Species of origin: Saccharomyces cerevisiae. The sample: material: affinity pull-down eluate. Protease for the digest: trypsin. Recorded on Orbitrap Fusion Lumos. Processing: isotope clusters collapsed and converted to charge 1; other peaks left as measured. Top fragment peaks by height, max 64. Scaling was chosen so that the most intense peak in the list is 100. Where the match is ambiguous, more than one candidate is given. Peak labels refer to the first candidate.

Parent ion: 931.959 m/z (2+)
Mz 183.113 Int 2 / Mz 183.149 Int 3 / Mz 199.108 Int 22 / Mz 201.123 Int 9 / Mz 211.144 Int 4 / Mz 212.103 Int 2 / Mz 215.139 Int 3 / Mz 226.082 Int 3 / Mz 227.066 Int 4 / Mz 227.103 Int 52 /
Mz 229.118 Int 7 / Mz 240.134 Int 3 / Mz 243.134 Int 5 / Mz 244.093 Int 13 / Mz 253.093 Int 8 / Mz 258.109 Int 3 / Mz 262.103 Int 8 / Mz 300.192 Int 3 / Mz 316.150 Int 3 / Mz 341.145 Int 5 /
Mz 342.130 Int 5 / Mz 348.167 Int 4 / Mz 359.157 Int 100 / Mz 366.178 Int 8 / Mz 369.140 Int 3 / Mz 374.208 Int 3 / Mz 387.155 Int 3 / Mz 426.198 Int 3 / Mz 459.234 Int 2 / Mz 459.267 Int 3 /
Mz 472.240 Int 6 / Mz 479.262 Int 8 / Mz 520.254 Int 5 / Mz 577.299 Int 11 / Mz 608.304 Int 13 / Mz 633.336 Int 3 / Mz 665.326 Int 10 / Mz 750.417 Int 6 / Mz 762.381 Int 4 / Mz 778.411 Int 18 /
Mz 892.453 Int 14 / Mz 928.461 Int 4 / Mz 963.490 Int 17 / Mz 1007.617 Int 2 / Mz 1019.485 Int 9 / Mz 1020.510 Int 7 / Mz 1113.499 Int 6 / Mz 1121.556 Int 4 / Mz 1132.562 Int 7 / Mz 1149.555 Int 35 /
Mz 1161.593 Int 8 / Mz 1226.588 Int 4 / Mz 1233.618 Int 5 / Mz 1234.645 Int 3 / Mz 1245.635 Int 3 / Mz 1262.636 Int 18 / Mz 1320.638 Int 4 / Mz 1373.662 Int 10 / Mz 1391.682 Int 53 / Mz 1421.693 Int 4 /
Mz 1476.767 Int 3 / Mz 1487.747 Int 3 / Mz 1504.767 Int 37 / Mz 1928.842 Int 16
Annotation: 262.103 -> y2, 359.157 -> y3, 472.240 -> y4, 253.093 -> b2, 366.178 -> b3, 479.262 -> b4, 608.304 -> b5, 665.326 -> b6, 778.411 -> b7, 892.453 -> b8, 963.490 -> b9, 1020.510 -> b10, 1149.555 -> b11, 1262.636 -> b12, 1391.682 -> b13, 1504.767 -> b14, 244.093 -> y2-H2O, 341.145 -> y3-H2O, 342.130 -> y3-NH3, 348.167 -> b3-H2O, 1373.662 -> b13-H2O, 1487.747 -> b14-NH3, 750.417 -> a7, 1121.556 -> a11, 1234.645 -> a12, 1476.767 -> a14, 183.149 -> internal IP-CO, 199.108 -> internal PE-CO, 201.123 -> internal DI-CO, 211.144 -> internal IP, 215.139 -> internal IE-CO, 227.103 -> internal PE, 229.118 -> internal DI, 243.134 -> internal IE, 258.109 -> internal AGE
Assignment: HDIIEGINAGEIEIPEN, near certain
Modified residues: none | Share of listed intensity explained: 80% | Cleavages seen: 14 of 16 | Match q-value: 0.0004 | From protein: Large ribosomal subunit protein uL11A (RPL12A, P0CX53) | Residues: 149-165 | Organism: Saccharomyces cerevisiae | Specificity: one end was not made by the enzyme